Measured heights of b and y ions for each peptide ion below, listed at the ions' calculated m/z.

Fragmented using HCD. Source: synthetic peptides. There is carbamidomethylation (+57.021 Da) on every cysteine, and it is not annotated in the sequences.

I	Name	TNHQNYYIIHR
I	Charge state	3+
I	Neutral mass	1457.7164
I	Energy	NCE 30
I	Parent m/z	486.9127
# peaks
(156.593, 2) <y2++>; (175.119, 36) <y1>; (213.135, 8) <y3++>; (216.098, 3) <b2>;
(269.677, 8) <y4++>; (298.133, 2) <b5++>; (312.178, 33) <y2>; (351.208, 2) <y5++>;
(353.157, 7) <b3>; (379.664, 6) <b6++>; (425.262, 94) <y3>; (432.740, 2) <y6++>;
(461.196, 2) <b7++>; (481.215, 8) <b4>; (538.346, 100) <y4>; (595.258, 28) <b5>;
(622.320, 8) <y9++>; (701.409, 37) <y5>; (758.322, 37) <b6>; (864.473, 5) <y6>;
(921.385, 13) <b7>; (1106.574, 2) <y8>

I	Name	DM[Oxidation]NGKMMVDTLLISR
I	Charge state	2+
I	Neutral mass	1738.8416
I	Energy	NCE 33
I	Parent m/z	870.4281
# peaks
(175.119, 18) <y1>; (262.151, 18) <y2>; (263.070, 14) <b2>; (375.235, 10) <y3>;
(434.134, 8) <b4>; (488.319, 14) <y4>; (653.865, 8) <y11++>; (682.375, 7) <y12++>;
(702.451, 41) <y6>; (739.397, 8) <y13++>; (812.915, 9) <y14++>; (817.478, 39) <y7>;
(916.546, 40) <y8>; (1047.587, 69) <y9>; (1178.627, 100) <y10>; (1306.722, 11) <y11>;
(1363.744, 12) <y12>

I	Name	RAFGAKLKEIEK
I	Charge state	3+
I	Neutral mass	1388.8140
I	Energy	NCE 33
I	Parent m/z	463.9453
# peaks
(147.113, 45) <y1>; (276.155, 14) <y2>; (316.187, 2) <b6++>; (323.692, 5) <y5++>;
(372.729, 24) <b7++>; (375.214, 5) <b3>; (380.234, 9) <y6++>; (389.239, 16) <y3>;
(432.235, 29) <b4>; (436.777, 16) <b8++>; (444.282, 5) <y7++>; (479.800, 1) <y8++>;
(501.298, 26) <b9++>; (503.272, 76) <b5>; (518.282, 27) <y4>; (557.840, 24) <b10++>;
(581.845, 2) <y10++>; (622.362, 35) <b11++>; (631.367, 100) <b6>; (646.377, 44) <y5>;
(744.452, 22) <b7>; (759.461, 31) <y6>; (872.547, 6) <b8>; (887.556, 3) <y7>;
(1001.589, 6) <b9>

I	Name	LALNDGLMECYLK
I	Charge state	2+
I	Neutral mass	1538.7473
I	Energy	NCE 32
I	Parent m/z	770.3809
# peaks
(147.113, 21) <y1>; (185.128, 100) <b2>; (260.197, 15) <y2>; (298.213, 13) <b3>;
(412.255, 4) <b4>; (423.260, 17) <y3>; (527.282, 6) <b5>; (583.291, 39) <y4>;
(584.304, 10) <b6>; (621.778, 2) <y10++>; (678.320, 3) <y11++>; (712.333, 38) <y5>;
(843.374, 71) <y6>; (956.458, 18) <y7>; (957.471, 7) <b9>; (1013.479, 63) <y8>;
(1128.506, 47) <y9>; (1242.549, 55) <y10>; (1280.565, 1) <b11>; (1355.633, 19) <y11>;
(1426.671, 7) <y12>

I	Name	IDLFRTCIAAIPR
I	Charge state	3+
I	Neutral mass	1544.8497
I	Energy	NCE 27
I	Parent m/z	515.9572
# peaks
(175.119, 1) <y1>; (229.118, 19) <b2>; (264.169, 1) <y5++>; (272.172, 6) <y2>;
(320.711, 1) <y6++>; (323.190, 1) <b5++>; (342.202, 2) <b3>; (385.256, 4) <y3>;
(453.729, 4) <b7++>; (456.293, 17) <y4>; (510.271, 2) <b8++>; (527.330, 26) <y5>;
(529.300, 7) <y9++>; (545.789, 1) <b9++>; (602.835, 34) <y10++>; (640.414, 4) <y6>;
(645.372, 1) <b5>; (659.377, 90) <y11++>; (716.890, 100) <y12++>; (746.420, 1) <b6>;
(800.445, 1) <y7>; (901.492, 1) <y8>; (906.450, 9) <b7>; (1019.534, 2) <b8>;
(1090.571, 1) <b9>; (1161.609, 1) <b10>

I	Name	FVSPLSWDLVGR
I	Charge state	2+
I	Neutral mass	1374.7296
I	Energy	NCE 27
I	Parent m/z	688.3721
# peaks
(175.119, 2) <y1>; (232.140, 13) <y2>; (247.144, 59) <b2>; (331.209, 6) <y3>;
(334.176, 29) <b3>; (373.203, 1) <y6++>; (416.719, 1) <y7++>; (431.229, 2) <b4>;
(444.293, 10) <y4>; (473.261, 3) <y8++>; (521.788, 98) <y9++>; (544.313, 3) <b5>;
(559.320, 16) <y5>; (565.304, 100) <y10++>; (614.838, 1) <y11++>; (631.345, 2) <b6>;
(745.399, 22) <y6>; (817.424, 1) <b7>; (832.431, 44) <y7>; (932.451, 1) <b8>;
(945.515, 13) <y8>; (1042.568, 55) <y9>; (1045.535, 1) <b9>; (1129.600, 65) <y10>;
(1144.604, 1) <b10>; (1228.668, 1) <y11>

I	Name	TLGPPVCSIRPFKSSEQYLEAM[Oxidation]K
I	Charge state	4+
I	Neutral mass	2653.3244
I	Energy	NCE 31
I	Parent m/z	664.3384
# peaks
(147.113, 7) <y1>; (215.139, 49) <b2>; (272.160, 12) <b3>; (294.148, 5) <y2>;
(365.185, 9) <y3>; (494.228, 7) <y4>; (607.312, 6) <y5>; (697.340, 2) <y17+++>;
(730.362, 3) <y18+++>; (762.713, 53) <y19+++>; (764.056, 4) <b20+++>; (770.375, 7) <y6>;
(787.382, 4) <y13++>; (787.735, 2) <b21+++>; (795.064, 36) <y20+++>; (814.071, 100) <y21+++>;
(865.433, 4) <y14++>; (898.434, 4) <y7>; (965.491, 6) <y16++>; (1045.506, 16) <y17++>;
(1095.040, 6) <y18++>; (1114.509, 3) <y9>; (1143.567, 40) <y19++>; (1201.541, 3) <y10>

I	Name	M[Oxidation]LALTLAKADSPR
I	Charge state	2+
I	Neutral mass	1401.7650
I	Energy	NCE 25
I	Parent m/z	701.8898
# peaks
(175.119, 7) <y1>; (261.127, 53) <b2>; (272.172, 12) <y2>; (332.164, 85) <b3>;
(337.185, 5) <y6++>; (359.204, 84) <y3>; (445.248, 27) <b4>; (474.231, 12) <y4>;
(479.769, 9) <y9++>; (536.311, 14) <y10++>; (545.268, 34) <y5>; (546.296, 22) <b5>;
(571.830, 48) <y11++>; (628.372, 7) <y12++>; (659.380, 15) <b6>; (673.363, 43) <y6>;
(730.417, 9) <b7>; (744.400, 71) <y7>; (857.484, 54) <y8>; (958.532, 100) <y9>;
(1044.576, 49) <b10>; (1071.616, 49) <y10>; (1142.653, 49) <y11>

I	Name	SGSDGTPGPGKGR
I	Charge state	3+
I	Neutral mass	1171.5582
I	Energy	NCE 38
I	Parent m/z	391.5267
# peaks
(145.061, 31) <b2>; (175.119, 100) <y1>; (232.093, 3) <b3>; (232.140, 18) <y2>;
(257.658, 39) <y5++>; (286.169, 18) <y6++>; (334.696, 59) <y7++>; (360.235, 4) <y3>;
(417.257, 24) <y4>; (514.310, 51) <y5>; (571.331, 56) <y6>; (668.384, 95) <y7>

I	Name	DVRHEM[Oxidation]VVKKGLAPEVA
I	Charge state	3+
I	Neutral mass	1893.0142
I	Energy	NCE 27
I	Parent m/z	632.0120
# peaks
(189.123, 42) <y2>; (319.156, 4) <b5++>; (371.204, 5) <b3>; (392.674, 14) <b6++>;
(415.219, 26) <y4>; (442.208, 18) <b7++>; (486.256, 4) <y5>; (491.742, 9) <b8++>;
(508.263, 7) <b4>; (555.790, 7) <b9++>; (599.340, 17) <y6>; (619.837, 7) <b10++>;
(704.890, 12) <b12++>; (740.409, 78) <b13++>; (853.456, 100) <b15++>; (902.991, 9) <b16++>;
(982.477, 8) <b8>; (1110.572, 6) <b9>

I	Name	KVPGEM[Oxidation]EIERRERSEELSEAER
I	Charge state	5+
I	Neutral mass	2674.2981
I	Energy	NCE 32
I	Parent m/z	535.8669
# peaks
(175.119, 100) <y1>; (228.171, 51) <b2>; (296.140, 7) <y5++>; (304.162, 13) <y2>;
(375.199, 68) <y3>; (382.245, 3) <b4>; (497.578, 6) <y12+++>; (504.241, 31) <y4>;
(549.612, 66) <y13+++>; (591.273, 51) <y5>; (603.291, 14) <y10++>; (630.321, 30) <y15+++>;
(658.323, 6) <b6>; (667.813, 6) <y11++>; (673.335, 8) <y16+++>; (695.685, 8) <b17+++>;
(704.357, 14) <y6>; (722.347, 8) <y17+++>; (765.361, 10) <y18+++>; (784.368, 59) <y19+++>;
(816.719, 22) <y20+++>; (833.400, 6) <y7>

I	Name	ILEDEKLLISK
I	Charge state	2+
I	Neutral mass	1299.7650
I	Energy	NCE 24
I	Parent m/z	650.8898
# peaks
(147.113, 11) <y1>; (227.175, 40) <b2>; (234.145, 39) <y2>; (347.229, 12) <y3>;
(356.218, 10) <b3>; (460.313, 9) <y4>; (471.245, 7) <b4>; (473.284, 3) <y8++>;
(537.806, 67) <y9++>; (573.397, 9) <y5>; (594.348, 86) <y10++>; (600.288, 5) <b5>;
(701.492, 10) <y6>; (728.383, 8) <b6>; (830.535, 14) <y7>; (841.467, 20) <b7>;
(945.562, 35) <y8>; (954.551, 21) <b8>; (1067.635, 31) <b9>; (1074.604, 100) <y9>;
(1154.667, 8) <b10>; (1187.688, 14) <y10>

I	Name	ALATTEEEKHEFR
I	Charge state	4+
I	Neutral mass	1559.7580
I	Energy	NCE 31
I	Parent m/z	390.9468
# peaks
(175.119, 21) <y1>; (185.128, 48) <b2>; (226.119, 1) <y3++>; (256.166, 3) <b3>;
(294.648, 34) <y4++>; (322.187, 67) <y2>; (357.213, 1) <b4>; (358.696, 13) <y5++>;
(402.191, 7) <y9+++>; (423.217, 15) <y6++>; (435.874, 7) <y10+++>; (451.230, 46) <y3>;
(458.261, 1) <b5>; (459.553, 1) <y11+++>; (487.738, 32) <y7++>; (552.259, 49) <y8++>;
(588.289, 90) <y4>; (602.783, 100) <y9++>; (653.307, 41) <y10++>; (688.826, 11) <y11++>;
(716.384, 25) <y5>; (845.426, 18) <y6>; (974.469, 17) <y7>; (1103.512, 6) <y8>;
(1204.559, 1) <y9>

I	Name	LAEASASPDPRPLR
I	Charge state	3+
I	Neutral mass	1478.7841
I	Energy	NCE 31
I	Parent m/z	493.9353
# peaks
(175.119, 3) <y1>; (185.128, 15) <b2>; (271.182, 1) <y4++>; (314.171, 4) <b3>;
(319.708, 100) <y5++>; (385.208, 1) <b4>; (385.256, 2) <y3>; (425.748, 2) <y7++>;
(469.264, 5) <y8++>; (472.240, 1) <b5>; (504.783, 5) <y9++>; (543.277, 1) <b6>;
(548.299, 17) <y10++>; (583.817, 18) <y11++>; (630.309, 1) <b7>; (638.410, 19) <y5>;
(648.339, 24) <y12++>; (683.857, 13) <y13++>; (850.489, 1) <y7>